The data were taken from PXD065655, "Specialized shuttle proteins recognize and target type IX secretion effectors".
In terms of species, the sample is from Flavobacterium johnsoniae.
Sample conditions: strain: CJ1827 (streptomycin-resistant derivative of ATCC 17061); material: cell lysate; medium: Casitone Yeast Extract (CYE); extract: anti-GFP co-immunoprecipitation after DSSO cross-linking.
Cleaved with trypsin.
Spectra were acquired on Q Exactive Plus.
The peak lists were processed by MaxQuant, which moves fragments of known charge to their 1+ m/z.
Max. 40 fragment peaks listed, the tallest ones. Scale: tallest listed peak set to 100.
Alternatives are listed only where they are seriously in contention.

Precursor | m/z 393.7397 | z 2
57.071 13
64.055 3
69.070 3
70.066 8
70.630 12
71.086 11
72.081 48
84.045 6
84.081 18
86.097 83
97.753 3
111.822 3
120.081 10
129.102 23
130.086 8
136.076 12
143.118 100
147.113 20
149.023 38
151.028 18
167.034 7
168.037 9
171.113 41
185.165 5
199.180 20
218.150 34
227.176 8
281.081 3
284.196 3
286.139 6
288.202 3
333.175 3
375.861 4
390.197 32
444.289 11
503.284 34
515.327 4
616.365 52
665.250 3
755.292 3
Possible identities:
- AVIIGDAK (prob. 99%)
Calculated mass: 785.4647 Da
Intensity explained: 73%
From protein: Leucine dehydrogenase (SAMN05444388_10660, A0A1M5PV76)
Precursor neutral mass: 785.465 Da
Fragment annotation:
imm(V)	72.081
imm(K-NH3)	84.081
imm(L/I)	86.097
y1-H2O	129.102
y1-NH3	130.086
a2	143.118
y1	147.113
b2	171.113
int(II-CO)	199.180
y2	218.150
int(II)	227.176
b3	284.196
int(IGD)	286.139
y3	333.175
y4	390.197
y5	503.284
y6	616.365